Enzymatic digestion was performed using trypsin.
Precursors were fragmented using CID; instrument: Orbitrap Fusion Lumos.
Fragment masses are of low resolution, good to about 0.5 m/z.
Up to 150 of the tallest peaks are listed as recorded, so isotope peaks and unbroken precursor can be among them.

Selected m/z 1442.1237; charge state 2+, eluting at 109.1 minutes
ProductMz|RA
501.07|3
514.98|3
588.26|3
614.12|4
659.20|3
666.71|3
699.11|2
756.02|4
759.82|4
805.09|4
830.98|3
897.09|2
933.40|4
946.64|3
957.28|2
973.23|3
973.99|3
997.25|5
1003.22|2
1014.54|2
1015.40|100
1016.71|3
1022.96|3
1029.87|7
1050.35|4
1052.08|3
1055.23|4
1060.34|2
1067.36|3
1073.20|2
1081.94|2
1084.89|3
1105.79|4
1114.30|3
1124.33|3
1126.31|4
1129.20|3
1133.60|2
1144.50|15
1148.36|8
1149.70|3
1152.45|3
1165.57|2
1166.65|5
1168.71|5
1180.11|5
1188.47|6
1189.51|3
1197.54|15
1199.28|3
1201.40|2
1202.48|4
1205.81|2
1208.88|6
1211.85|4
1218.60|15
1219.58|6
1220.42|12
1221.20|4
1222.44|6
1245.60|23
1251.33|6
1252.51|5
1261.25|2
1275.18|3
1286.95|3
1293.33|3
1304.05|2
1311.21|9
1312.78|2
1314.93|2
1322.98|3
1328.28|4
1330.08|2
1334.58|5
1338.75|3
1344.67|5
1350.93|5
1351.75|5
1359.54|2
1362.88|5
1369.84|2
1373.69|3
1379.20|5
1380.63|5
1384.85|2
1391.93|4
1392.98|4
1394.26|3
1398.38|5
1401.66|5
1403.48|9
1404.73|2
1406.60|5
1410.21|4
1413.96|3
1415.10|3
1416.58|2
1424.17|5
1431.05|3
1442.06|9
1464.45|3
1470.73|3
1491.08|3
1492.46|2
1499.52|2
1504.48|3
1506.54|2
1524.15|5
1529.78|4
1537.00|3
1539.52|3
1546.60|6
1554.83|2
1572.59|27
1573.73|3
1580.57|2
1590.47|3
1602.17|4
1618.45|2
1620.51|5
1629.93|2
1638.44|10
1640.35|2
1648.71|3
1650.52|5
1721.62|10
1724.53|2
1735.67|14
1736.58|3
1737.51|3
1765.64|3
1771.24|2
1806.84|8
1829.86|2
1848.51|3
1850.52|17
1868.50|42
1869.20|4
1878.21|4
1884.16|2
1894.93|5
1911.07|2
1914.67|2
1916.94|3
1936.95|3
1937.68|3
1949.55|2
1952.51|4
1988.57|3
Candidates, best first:
#1 MTEQPMMC[Nethylmaleimide]AYC[Nethylmaleimide]VTEPSAGSDVAAIK (prob. 90%)
PTMs: N-ethylmaleimide on C8 and N-ethylmaleimide on C11
Formula: C121H191N29O42S5
Theoretical neutral mass: 2882.2305 Da
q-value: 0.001
Protein match: Medium-chain specific acyl-CoA dehydrogenase, mitochondrial (Acadm, P45952)
Species: Mus musculus
Measured neutral mass: 2882.233 Da
Stretches of unproven order: M1-Q4, P5-C8, P15-D20, V21-K25
Ion assignments:
- 501.07: y5
- 1015.40: y11
- 1144.50: y12
- 1245.60: y13
- 1572.59: y15
- 1735.67: y16
- 1806.84: y17
- 1197.54: y21++
- 1148.36: b9
- 1311.21: b10
- 1539.52: b11
- 1638.44: b12
- 1868.50: b14
- 1060.34: b8-NH3
- 1293.33: b10-H2O
- 1620.51: b12-H2O
- 1721.62: b13-H2O
- 1850.52: b14-H2O
- 1573.73: y15 13C
- 1736.58: y16 13C